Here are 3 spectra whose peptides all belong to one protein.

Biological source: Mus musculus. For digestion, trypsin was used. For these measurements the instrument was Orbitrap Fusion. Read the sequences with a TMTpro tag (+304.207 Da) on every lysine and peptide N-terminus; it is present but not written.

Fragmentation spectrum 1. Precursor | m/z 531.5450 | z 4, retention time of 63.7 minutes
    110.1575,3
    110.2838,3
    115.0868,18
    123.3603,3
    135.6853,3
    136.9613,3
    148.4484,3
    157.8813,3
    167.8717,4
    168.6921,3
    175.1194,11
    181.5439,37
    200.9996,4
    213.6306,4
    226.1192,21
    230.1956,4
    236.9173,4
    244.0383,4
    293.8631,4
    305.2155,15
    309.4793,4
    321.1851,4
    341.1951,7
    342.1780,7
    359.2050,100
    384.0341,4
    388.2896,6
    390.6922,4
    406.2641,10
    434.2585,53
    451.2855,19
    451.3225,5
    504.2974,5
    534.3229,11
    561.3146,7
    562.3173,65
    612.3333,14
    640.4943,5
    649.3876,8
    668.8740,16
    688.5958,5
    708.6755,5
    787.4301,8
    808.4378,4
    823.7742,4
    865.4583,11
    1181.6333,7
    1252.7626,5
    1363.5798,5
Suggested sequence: EQPQLSEKTDPSR
Reliability: 0.99
Peaks accounted for:
    110.1575,3 ?
    110.2838,3 ?
    115.0868,18 ?
    123.3603,3 ?
    135.6853,3 ?
    136.9613,3 ?
    148.4484,3 ?
    157.8813,3 ?
    167.8717,4 ?
    168.6921,3 ?
    175.1194,11 y1
    181.5439,37 ?
    200.9996,4 ?
    213.6306,4 ?
    226.1192,21 internal QP
    230.1956,4 ?
    236.9173,4 ?
    244.0383,4 ?
    293.8631,4 ?
    305.2155,15 whole tag
    309.4793,4 ?
    321.1851,4 ?
    341.1951,7 y3-18
    342.1780,7 y3-17
    359.2050,100 y3
    384.0341,4 ?
    388.2896,6 ?
    390.6922,4 ?
    406.2641,10 a1
    434.2585,53 b1
    451.2855,19 ?
    451.3225,5 ?
    504.2974,5 y6^2
    534.3229,11 a2
    561.3146,7 ?
    562.3173,65 b2
    612.3333,14 y8^2
    640.4943,5 ?
    649.3876,8 internal SEK
    668.8740,16 y9^2
    688.5958,5 ?
    708.6755,5 ?
    787.4301,8 b4
    808.4378,4 ?
    823.7742,4 ?
    865.4583,11 ?
    1181.6333,7 ?
    1252.7626,5 ?
    1363.5798,5 ?

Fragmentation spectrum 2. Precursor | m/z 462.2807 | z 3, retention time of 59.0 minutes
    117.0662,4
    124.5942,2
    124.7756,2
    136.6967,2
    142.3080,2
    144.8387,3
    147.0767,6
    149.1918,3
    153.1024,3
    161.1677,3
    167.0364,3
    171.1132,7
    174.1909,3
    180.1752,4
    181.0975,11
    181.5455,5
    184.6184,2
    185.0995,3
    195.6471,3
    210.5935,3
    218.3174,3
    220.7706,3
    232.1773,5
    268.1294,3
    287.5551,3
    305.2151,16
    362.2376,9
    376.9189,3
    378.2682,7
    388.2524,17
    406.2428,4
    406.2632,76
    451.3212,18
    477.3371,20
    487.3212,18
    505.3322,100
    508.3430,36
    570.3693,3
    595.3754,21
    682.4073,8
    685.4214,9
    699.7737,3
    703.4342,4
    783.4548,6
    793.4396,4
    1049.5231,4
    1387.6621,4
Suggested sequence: TVPTSSGK
Reliability: 0.99
Peaks accounted for:
    117.0662,4 ?
    124.5942,2 ?
    124.7756,2 ?
    136.6967,2 ?
    142.3080,2 ?
    144.8387,3 ?
    147.0767,6 ?
    149.1918,3 ?
    153.1024,3 ?
    161.1677,3 ?
    167.0364,3 ?
    171.1132,7 ?
    174.1909,3 ?
    180.1752,4 ?
    181.0975,11 ?
    181.5455,5 ?
    184.6184,2 ?
    185.0995,3 ?
    195.6471,3 ?
    210.5935,3 ?
    218.3174,3 ?
    220.7706,3 ?
    232.1773,5 ?
    268.1294,3 ?
    287.5551,3 ?
    305.2151,16 whole tag
    362.2376,9 ?
    376.9189,3 ?
    378.2682,7 a1
    388.2524,17 ?
    406.2428,4 ?
    406.2632,76 b1
    451.3212,18 y1
    477.3371,20 a2
    487.3212,18 b2-18
    505.3322,100 b2
    508.3430,36 y2
    570.3693,3 ?
    595.3754,21 y3
    682.4073,8 y4
    685.4214,9 b4-18
    699.7737,3 ?
    703.4342,4 b4
    783.4548,6 y5
    793.4396,4 ?
    1049.5231,4 ?
    1387.6621,4 ?

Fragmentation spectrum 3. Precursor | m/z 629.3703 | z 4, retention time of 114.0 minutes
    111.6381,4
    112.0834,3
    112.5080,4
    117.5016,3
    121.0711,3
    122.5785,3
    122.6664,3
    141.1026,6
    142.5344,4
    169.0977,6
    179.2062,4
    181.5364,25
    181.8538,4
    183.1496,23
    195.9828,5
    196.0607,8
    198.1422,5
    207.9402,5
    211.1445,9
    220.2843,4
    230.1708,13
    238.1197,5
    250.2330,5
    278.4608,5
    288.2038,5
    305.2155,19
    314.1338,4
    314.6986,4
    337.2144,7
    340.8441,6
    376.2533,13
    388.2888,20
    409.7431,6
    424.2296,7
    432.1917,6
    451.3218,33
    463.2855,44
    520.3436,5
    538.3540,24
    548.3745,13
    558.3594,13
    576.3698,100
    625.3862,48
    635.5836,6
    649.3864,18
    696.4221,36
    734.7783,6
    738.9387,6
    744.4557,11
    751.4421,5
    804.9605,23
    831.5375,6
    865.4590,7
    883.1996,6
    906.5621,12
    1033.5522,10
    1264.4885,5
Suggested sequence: ASLPASEKTDPLASSK
Reliability: 0.99
Peaks accounted for:
    111.6381,4 ?
    112.0834,3 ?
    112.5080,4 ?
    117.5016,3 ?
    121.0711,3 ?
    122.5785,3 ?
    122.6664,3 ?
    141.1026,6 internal PA-28
    142.5344,4 ?
    169.0977,6 internal PA
    179.2062,4 ?
    181.5364,25 ?
    181.8538,4 ?
    183.1496,23 internal LP-28
    195.9828,5 ?
    196.0607,8 ?
    198.1422,5 ?
    207.9402,5 ?
    211.1445,9 internal LP
    220.2843,4 ?
    230.1708,13 ?
    238.1197,5 ?
    250.2330,5 ?
    278.4608,5 ?
    288.2038,5 ?
    305.2155,19 whole tag
    314.1338,4 internal TDP
    314.6986,4 ?
    337.2144,7 ?
    340.8441,6 ?
    376.2533,13 b1
    388.2888,20 ?
    409.7431,6 ?
    424.2296,7 ?
    432.1917,6 ?
    451.3218,33 y1
    463.2855,44 b2
    520.3436,5 y2-18
    538.3540,24 y2
    548.3745,13 a3
    558.3594,13 b3-18
    576.3698,100 b3
    625.3862,48 y3
    635.5836,6 ?
    649.3864,18 internal SEK
    696.4221,36 y4
    734.7783,6 ?
    738.9387,6 b9-17^2
    744.4557,11 b5
    751.4421,5 ?
    804.9605,23 b10^2
    831.5375,6 ?
    865.4590,7 ?
    883.1996,6 ?
    906.5621,12 y6
    1033.5522,10 ?
    1264.4885,5 ?

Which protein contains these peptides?
G protein-regulated inducer of neurite outgrowth 1 (Gprin1, Q3UNH4).

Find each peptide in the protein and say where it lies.
ASLPASEKTDPLASSK (467-482), TVPTSSGK (507-514), EQPQLSEKTDPSR (588-600).

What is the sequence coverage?
37 of 932 residues, which is 4%.